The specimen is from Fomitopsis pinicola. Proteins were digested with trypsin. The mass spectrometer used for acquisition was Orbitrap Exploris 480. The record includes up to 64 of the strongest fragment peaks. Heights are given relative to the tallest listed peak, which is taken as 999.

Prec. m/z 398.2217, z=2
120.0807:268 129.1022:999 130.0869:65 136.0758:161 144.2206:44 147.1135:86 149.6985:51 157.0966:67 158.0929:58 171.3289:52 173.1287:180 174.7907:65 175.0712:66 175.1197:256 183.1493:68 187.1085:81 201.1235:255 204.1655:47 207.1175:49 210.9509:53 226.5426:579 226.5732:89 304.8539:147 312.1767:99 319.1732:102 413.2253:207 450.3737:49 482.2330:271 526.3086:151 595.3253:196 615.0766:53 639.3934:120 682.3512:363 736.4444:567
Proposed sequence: LSLYSGR
Certainty: 0.98
Modified residues: none | Theoretical neutral mass: 794.4287 Da | Mass error: +0.2 ppm | Intensity explained: 31% | Backbone bonds with an ion: 5 of 6 | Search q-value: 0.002 | Observed mass: 794.429 Da
Ion assignments:
682.3512 → y6+
482.2330 → y4+
175.1197 → y1+
201.1235 → b2+
595.3253 → y5+
173.1287 → a2+
136.0758 → immonium Y
319.1732 → y3+
158.0929 → y1-NH3+
Likely also present: VDLKPLITHR/3 at m/z 397.91, with y2+ 312.1767, y3+ 413.2253, y4+ 526.3086, y5+ 639.3934, y6+ 736.4444